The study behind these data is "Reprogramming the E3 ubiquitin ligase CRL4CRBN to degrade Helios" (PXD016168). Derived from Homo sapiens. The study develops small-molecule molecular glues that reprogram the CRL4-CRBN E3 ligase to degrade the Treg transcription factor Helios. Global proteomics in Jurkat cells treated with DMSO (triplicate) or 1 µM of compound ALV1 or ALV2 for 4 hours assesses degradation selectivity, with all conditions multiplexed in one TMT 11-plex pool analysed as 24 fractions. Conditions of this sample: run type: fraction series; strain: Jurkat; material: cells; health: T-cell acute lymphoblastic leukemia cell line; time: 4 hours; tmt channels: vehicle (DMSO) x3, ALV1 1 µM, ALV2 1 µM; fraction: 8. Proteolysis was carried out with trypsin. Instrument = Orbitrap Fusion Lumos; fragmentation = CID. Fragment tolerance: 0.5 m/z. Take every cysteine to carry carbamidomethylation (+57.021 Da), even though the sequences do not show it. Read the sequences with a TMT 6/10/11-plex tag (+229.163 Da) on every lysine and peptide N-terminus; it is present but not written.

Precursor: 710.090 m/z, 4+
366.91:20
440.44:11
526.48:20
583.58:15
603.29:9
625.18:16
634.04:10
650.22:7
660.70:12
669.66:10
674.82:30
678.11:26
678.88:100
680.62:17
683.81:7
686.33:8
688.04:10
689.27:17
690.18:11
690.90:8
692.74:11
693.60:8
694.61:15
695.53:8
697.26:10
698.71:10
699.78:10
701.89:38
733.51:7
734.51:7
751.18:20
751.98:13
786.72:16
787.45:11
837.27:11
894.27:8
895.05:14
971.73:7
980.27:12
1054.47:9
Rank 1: HVHEFGDNTAGCTSAGPHFNPLSR
Estimated confidence: toss-up
Lower-ranked matches: none close
Precursor neutral mass: 2836.331 Da
Marked peaks:
751.18,y14++
366.91,b4++
526.48,b7++
786.72,y15++
583.58,b8++
980.27,y19++
440.44,b5++
837.27,y16++
634.04,b9++ or y12-NH3++
669.66,b10++
603.29,b3
894.27,y17++
733.51,y6